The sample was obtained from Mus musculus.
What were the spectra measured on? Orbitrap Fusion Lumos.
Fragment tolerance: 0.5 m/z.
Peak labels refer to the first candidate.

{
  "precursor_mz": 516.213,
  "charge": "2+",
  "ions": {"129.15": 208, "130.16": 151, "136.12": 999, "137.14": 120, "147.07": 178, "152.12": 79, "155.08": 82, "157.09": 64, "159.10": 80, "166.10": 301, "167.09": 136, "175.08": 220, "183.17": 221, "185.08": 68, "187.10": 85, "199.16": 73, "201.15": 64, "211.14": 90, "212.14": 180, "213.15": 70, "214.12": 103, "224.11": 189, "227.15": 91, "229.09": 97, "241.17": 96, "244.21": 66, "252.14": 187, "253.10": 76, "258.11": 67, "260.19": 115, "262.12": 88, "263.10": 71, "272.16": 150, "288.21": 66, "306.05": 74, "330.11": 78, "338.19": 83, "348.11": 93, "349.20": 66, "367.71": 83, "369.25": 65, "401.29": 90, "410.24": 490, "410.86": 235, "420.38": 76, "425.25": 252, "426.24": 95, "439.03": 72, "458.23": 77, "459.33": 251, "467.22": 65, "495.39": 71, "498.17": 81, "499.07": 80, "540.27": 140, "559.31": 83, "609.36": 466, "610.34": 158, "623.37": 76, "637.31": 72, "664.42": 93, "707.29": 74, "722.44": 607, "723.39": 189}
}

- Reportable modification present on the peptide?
  Yes. Modification entry: phosphorylation on S5.

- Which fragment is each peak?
  136.12,Imm-Y
722.44,y6-H3PO4
410.24,y7-H3PO4^2
609.36,y5-H3PO4
425.25,y3
459.33,y7^2
175.08,y1
723.39,y6-H3PO4 isotope
212.14,b3
610.34,y5-H3PO4 isotope
540.27,y4
426.24,y3 isotope
338.19,y2
707.29,y5
157.09,y1-H2O

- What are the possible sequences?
  GGPLS[Phospho]DSYR, probability 99%

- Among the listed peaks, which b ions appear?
  b3.

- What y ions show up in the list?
  y1, y2, y3, y4, y5 and y7.